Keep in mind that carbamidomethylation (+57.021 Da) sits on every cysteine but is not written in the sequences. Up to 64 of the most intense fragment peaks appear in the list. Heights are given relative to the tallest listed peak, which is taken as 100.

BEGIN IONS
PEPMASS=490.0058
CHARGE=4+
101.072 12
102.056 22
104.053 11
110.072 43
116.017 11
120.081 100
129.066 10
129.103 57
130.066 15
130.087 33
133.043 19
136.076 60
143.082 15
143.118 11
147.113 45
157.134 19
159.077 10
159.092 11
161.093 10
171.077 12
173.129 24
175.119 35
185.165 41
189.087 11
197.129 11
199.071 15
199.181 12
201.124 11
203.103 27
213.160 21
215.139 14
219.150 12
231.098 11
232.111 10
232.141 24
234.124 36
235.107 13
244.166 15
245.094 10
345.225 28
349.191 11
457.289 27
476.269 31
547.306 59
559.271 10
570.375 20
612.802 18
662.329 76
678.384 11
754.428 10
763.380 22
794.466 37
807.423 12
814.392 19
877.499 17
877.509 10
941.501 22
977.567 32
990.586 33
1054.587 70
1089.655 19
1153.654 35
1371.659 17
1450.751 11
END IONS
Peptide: VLTEGGSCVLM[Oxidation]SHLGRPK (confident, 99%)
Modified residues: oxidation on M11; Cleavages seen: 9 of 17; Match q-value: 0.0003; Neutral mass: 1955.994 Da
Peak labels: 147.113 [y1], 244.166 [y2], 457.289 [y4], 570.375 [y5], 794.466 [y7], 941.501 [y8], 1054.587 [y9], 1153.654 [y10], 213.160 [b2], 129.103 [y1-H2O], 130.087 [y1-NH3], 877.499 [y8-CH4SO], 990.586 [y9-CH4SO], 1089.655 [y10-CH4SO], 185.165 [a2], 102.056 [imm(E)], 104.053 [imm(M)], 110.072 [imm(H)], 133.043 [imm(C(cam))]

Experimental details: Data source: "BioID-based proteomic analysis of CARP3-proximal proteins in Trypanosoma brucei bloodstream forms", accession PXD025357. The specimen is from Trypanosoma brucei. Recorded for this sample: material: cells; time: bloodstream form. Enzyme: trypsin. MS instrument: Q Exactive. Processing: isotope clusters collapsed and converted to charge 1; other peaks left as measured.